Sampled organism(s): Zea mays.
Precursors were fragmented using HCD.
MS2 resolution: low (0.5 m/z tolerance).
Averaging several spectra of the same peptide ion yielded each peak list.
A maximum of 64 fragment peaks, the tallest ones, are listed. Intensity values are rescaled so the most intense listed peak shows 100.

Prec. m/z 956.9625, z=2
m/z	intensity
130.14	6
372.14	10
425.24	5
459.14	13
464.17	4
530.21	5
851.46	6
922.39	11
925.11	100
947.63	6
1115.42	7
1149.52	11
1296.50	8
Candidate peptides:
- KM[Oxidation]VEIM[Oxidation]INQASTC[Carbamidomethyl]DLK: 60%
Annotation: 922.39 (y8), 1149.52 (y10), 1296.50 (y11), 130.14 (y1-NH3)